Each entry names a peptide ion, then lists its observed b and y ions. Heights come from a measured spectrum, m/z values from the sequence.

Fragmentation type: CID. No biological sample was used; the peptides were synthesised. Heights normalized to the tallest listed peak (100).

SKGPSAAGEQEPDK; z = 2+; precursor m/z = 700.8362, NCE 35
216.1343   14% <b2>;
262.1397   4% <y2>;
273.1557   1% <b3>;
359.1925   36% <y3>;
370.2085   2% <b4>;
437.2010   3% <y8++>;
457.2405   4% <b5>;
488.2351   7% <y4>;
516.2357   3% <y10++>;
528.2776   15% <b6>;
564.7620   15% <y11++>;
570.2700   6% <b12++>;
593.2728   39% <y12++>;
599.3148   23% <b7>;
616.2937   17% <y5>;
627.7835   11% <b13++>;
656.3362   14% <b8>;
657.3203   21% <y13++>;
745.3363   8% <y6>;
785.3788   45% <b9>;
802.3577   42% <y7>;
873.3948   57% <y8>;
913.4374   6% <b10>;
944.4319   12% <y9>;
1031.4640   3% <y10>;
1042.4800   46% <b11>;
1128.5167   28% <y11>;
1185.5382   100% <y12>;
1254.5597   12% <b13>

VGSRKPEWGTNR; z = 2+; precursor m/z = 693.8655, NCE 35
244.1292   2% <b3>;
400.2303   24% <b4>;
430.2065   2% <y7++>;
447.2310   8% <y4>;
494.2540   6% <y8++>;
528.3253   27% <b5>;
572.3045   6% <y9++>;
606.8096   6% <b11++>;
615.8206   12% <y10++>;
625.3780   2% <b6>;
633.3104   100% <y5>;
644.3312   8% <y11++>;
754.4206   86% <b7>;
762.3529   4% <y6>;
859.4057   75% <y7>;
940.4999   8% <b8>;
987.5007   47% <y8>;
997.5214   4% <b9>;
1212.6119   16% <b11>;
1230.6338   12% <y10>

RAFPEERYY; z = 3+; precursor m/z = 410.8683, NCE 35
182.0812   42% <y1>;
228.1455   20% <b2>;
236.6370   25% <b4++>;
251.1264   2% <y3++>;
301.1583   40% <b5++>;
315.6477   8% <y4++>;
345.1445   7% <y2>;
365.6796   10% <b6++>;
375.2139   100% <b3>;
380.1690   2% <y5++>;
428.6954   35% <y6++>;
443.7301   13% <b7++>;
472.2667   3% <b4>;
501.2456   17% <y3>;
502.2296   14% <y7++>;
525.2618   37% <b8++>;
537.7482   36% <y8++>;
601.3093   8% <b5>;
630.2882   64% <y4>;
759.3308   9% <y5>

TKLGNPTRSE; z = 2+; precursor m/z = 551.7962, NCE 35
230.1499   18% <b2>;
235.0925   2% <y2>;
343.2340   18% <b3>;
391.1936   7% <y3>;
400.2554   7% <b4>;
434.7536   12% <b8++>;
437.2249   1% <y8++>;
478.2696   36% <b9++>;
492.2412   4% <y4>;
501.2724   15% <y9++>;
514.2984   15% <b5>;
589.2940   68% <y5>;
611.3511   1% <b6>;
703.3369   18% <y6>;
712.3988   2% <b7>;
760.3584   75% <y7>;
868.4999   2% <b8>;
873.4424   100% <y8>;
955.5320   2% <b9>